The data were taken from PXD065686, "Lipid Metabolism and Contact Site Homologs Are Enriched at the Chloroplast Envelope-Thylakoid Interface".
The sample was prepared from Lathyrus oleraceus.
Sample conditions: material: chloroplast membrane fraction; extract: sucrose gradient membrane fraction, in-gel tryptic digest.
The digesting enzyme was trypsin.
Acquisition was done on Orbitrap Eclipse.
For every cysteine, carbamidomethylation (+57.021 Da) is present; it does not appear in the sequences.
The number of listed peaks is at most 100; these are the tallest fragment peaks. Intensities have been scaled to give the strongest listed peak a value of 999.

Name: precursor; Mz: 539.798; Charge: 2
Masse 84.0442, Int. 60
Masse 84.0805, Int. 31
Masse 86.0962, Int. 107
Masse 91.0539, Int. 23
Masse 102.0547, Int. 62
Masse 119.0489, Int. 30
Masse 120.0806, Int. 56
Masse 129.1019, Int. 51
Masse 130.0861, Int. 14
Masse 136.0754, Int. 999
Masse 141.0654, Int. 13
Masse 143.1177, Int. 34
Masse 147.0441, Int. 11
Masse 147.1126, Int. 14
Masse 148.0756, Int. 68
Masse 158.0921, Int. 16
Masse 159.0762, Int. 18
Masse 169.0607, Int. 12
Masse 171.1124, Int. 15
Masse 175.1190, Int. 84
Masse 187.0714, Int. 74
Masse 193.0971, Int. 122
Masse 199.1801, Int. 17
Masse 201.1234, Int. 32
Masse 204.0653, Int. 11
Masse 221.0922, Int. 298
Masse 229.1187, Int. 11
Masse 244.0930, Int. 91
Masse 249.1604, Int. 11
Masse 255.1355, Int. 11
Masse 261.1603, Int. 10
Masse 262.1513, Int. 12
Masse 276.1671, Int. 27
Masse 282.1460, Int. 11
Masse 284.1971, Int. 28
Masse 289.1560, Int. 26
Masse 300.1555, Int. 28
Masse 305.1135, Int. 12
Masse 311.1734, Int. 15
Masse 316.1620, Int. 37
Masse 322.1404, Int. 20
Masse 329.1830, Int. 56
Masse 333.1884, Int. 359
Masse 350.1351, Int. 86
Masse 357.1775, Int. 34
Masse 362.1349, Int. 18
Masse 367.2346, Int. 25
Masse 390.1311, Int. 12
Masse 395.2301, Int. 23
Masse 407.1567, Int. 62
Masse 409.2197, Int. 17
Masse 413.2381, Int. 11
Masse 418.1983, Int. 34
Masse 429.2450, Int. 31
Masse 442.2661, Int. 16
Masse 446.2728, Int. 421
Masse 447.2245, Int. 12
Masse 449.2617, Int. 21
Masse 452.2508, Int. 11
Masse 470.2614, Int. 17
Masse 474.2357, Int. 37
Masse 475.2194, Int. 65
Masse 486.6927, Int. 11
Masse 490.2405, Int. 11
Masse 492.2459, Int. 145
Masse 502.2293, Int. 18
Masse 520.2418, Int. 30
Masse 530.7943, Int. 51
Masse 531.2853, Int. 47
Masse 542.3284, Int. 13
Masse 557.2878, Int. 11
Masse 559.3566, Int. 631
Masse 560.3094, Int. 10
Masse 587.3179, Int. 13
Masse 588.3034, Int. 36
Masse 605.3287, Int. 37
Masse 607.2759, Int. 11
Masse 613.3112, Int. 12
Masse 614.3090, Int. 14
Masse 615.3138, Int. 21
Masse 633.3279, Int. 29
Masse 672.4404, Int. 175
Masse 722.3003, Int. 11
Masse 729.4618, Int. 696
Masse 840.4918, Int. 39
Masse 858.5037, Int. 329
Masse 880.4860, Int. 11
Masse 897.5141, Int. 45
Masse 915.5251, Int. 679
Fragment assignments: 175.1190: y1 | 276.1671: y2 | 333.1884: y3 | 446.2728: y4 | 559.3566: y5 | 672.4404: y6 | 729.4618: y7 | 858.5037: y8 | 915.5251: y9 | 221.0922: b2 | 350.1351: b3 | 407.1567: b4 | 520.2418: b5 | 633.3279: b6 | 158.0921: y1-17 | 316.1620: y3-17 | 429.2450: y4-17 | 542.3284: y5-17 | 840.4918: y8-18 | 897.5141: y9-18 | 449.2617: y9-18(2+) | 502.2293: b5-18 | 615.3138: b6-18 | 193.0971: a2 | 322.1404: a3 | 492.2459: a5 | 605.3287: a6 | 530.7943: precursor-18(2+) | 531.2853: precursor-17(2+) | 141.0654: GT-18 internal | 143.1177: GL-28 internal | 159.0762: GT internal | 169.0607: GE-18 internal | 171.1124: GL internal | 187.0714: GE internal | 244.0930: GEG internal | 282.1460: EGL-18 internal | 284.1971: GLL internal | 300.1555: EGL internal | 357.1775: GEGL internal | 413.2381: EGLL internal | 84.0442: imm(E-18) | 86.0962: imm(L/I) | 102.0547: imm(E) | 136.0754: imm(Y)
Best match: YGEGLLLGTR - 99%
Modifications: none; Theoretical neutral mass: 1077.5819 Da; Measured neutral mass: 1077.581 Da